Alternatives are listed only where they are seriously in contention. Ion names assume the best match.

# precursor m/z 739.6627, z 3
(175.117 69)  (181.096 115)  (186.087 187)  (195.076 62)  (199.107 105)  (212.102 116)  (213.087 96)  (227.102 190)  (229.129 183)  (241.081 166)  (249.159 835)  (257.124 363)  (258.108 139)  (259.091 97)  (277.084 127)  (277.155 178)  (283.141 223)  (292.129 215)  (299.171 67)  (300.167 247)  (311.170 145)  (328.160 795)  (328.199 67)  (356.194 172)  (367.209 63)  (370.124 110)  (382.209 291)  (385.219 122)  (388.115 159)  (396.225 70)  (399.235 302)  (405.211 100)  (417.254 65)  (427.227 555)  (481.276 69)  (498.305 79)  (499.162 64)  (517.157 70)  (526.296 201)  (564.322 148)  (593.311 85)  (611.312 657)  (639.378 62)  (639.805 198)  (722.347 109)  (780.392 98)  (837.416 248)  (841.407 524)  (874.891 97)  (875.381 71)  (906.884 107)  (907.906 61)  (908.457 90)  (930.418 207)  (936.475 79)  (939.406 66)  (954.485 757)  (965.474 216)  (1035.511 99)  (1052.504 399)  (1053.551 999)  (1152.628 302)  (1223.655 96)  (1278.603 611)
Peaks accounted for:
| m/z | ion |
|---|---|
| 417.25 | y(3) |
| 564.32 | y(4) |
| 780.39 | y(6) |
| 837.42 | y(7) |
| 908.46 | y(8) |
| 965.47 | y(9) |
| 1052.50 | y(10) |
| 1278.60 | y(12) |
| 639.81 | y(12)++ |
| 906.88 | y(16)++ |
| 277.16 | b(2) |
| 405.21 | b(3) |
| 874.89 | y(16)-CH4SO++ |
| 249.16 | a(2) |
Candidate: IYQEEEM(ox)PESGAGSEFNRK 0.99
Intensity explained: 25%
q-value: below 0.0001
Source protein: General transcription factor IIF subunit 1 (GTF2F1, P35269)
Taxon: Homo sapiens
Measured neutral mass: 2215.966 Da
Stretches of unproven order: I1-Y2, E4-M7, P8-E9, S14-E15, N17-K19
Likely co-fragmented peptide: AGGAAVVITEPEHTK, charge 2, m/z 740.39; its peaks: b(3) 186.09, b(4) 257.12, b(5) 328.16, y(3) 385.22, b(6) 427.23, b(7) 526.30, y(5) 611.31, b(8) 639.38, y(8) 954.49, y(9) 1053.55, y(11) 1223.66

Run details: Species listed for the study: Caenorhabditis elegans and Homo sapiens. The peptides result from digestion with trypsin. MS/MS on Q Exactive HF, fragmentation by HCD.